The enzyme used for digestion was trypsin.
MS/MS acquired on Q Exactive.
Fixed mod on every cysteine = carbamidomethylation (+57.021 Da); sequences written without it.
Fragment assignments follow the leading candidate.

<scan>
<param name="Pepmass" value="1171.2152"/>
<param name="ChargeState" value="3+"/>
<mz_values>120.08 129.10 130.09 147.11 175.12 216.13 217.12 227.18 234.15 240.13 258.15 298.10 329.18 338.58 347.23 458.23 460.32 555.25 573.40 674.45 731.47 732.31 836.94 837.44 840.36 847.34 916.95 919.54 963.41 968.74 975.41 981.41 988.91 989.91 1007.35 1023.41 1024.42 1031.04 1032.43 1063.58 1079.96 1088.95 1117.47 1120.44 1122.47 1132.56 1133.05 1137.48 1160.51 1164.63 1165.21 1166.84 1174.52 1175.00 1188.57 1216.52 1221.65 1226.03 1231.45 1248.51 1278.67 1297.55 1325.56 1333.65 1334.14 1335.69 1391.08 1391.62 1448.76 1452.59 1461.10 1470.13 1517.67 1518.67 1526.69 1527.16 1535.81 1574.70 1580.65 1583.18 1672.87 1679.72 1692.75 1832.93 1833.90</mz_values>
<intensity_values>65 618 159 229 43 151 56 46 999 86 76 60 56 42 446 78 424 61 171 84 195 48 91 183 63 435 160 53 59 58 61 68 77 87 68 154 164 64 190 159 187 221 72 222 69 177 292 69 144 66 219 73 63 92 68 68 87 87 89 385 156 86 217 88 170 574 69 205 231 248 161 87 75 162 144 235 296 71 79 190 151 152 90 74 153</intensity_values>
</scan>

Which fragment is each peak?
120.08 -> imm F, 129.10 -> y1-H2O, 130.09 -> y1-NH3, 147.11 -> y1, 216.13 -> y2-H2O, 217.12 -> y2-NH3, 227.18 -> internal-LL, 234.15 -> y2, 240.13 -> b2-H2O, 258.15 -> b2, 298.10 -> internal-CH, 329.18 -> b3, 347.23 -> y3, 458.23 -> b4, 460.32 -> y4, 555.25 -> b5-NH3, 573.40 -> y5, 674.45 -> y6, 731.47 -> y7, 732.31 -> b6, 836.94 -> y18(2+), 837.44 -> y18(2+) M+1, 840.36 -> b14(2+), 847.34 -> b7, 916.95 -> y19(2+), 919.54 -> y9, 988.91 -> b16(2+), 1007.35 -> b8, 1023.41 -> b17-H2O(2+), 1032.43 -> b17(2+), 1063.58 -> y11, 1079.96 -> b18-H2O(2+), 1088.95 -> b18(2+), 1117.47 -> b19(2+), 1120.44 -> b9, 1132.56 -> y23(2+), 1133.05 -> y23(2+) M+1, 1137.48 -> b20-NH3(2+), 1164.63 -> y12, 1165.21 -> p-H2O(3+), 1174.52 -> b21(2+), 1216.52 -> b22-NH3(2+), 1221.65 -> y13, 1231.45 -> b10-NH3, 1248.51 -> b10, 1278.67 -> y14, 1325.56 -> b25(2+), 1335.69 -> y15, 1391.08 -> b26(2+), 1448.76 -> y16, 1452.59 -> b12, 1461.10 -> b28-H2O(2+), 1470.13 -> b28(2+), 1517.67 -> b29-H2O(2+), 1518.67 -> y29-H2O(2+), 1535.81 -> y17, 1574.70 -> b30-NH3(2+), 1580.65 -> b13, 1583.18 -> b30(2+), 1672.87 -> y18, 1679.72 -> b14, 1832.93 -> y19

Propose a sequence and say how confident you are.
KEAENCDCLQGFQVCHSLGGGTGSGMGTLLISK
Assignment confidence: 99%

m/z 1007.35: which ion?
m/z 1007.35 is identified as b8, representing the first 8 residues (KEAENCDC), charge 1+.

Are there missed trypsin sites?
Yes: after K1 (1 in all).

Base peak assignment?
m/z: 234.15 | Ion: y2 | Description: the last 2 residues (SK), charge 1+